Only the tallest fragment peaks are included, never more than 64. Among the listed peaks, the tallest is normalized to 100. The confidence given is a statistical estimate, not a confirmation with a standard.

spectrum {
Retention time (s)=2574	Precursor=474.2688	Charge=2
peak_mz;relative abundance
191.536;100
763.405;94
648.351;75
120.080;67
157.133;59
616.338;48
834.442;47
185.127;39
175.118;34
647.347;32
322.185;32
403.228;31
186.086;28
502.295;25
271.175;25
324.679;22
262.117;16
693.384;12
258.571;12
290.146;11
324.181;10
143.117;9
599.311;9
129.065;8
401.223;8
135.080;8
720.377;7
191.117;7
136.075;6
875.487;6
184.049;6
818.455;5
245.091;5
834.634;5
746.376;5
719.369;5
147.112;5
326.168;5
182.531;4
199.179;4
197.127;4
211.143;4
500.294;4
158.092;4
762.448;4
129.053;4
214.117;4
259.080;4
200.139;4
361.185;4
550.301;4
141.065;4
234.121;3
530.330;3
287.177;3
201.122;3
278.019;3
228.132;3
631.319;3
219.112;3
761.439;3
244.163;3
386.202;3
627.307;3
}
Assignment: LAFNVLDR [near certain]
Mods: none
Calculated mass: 946.5236 Da
Precursor mass error: -0.6 ppm
Matched intensity: 50%
Bonds covered: 7 of 7
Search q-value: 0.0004
Source protein: DENN domain type RAB GEF (denn-4, U4PBM1)
Residues: 834-841
Measured neutral mass: 946.523 Da
Stretches of unproven order: none
Explained peaks: 175.118 (y1+) | 290.146 (y2+) | 403.228 (y3+) | 502.295 (y4+) | 616.338 (y5+) | 763.405 (y6+) | 834.442 (y7+) | 185.127 (b2+) | 158.092 (y1-NH3+) | 386.202 (y3-NH3+) | 599.311 (y5-NH3+) | 746.376 (y6-NH3+) | 157.133 (a2+) | 191.117 (int(AF-CO)) | 214.117 (int(NV)) | 219.112 (int(AF)) | 234.121 (int(FN-CO)) | 262.117 (int(FN)) | 361.185 (int(FNV)) | 120.080 (immonium F)

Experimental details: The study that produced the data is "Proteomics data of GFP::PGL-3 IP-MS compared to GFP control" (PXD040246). The sample originates from Caenorhabditis elegans. Sample details: material: embryos; treatment: heat stress (26 °C); extract: GFP-Trap immunoprecipitation. The peptides result from digestion with trypsin. Fragmentation: HCD; instrument: Orbitrap Exploris 480.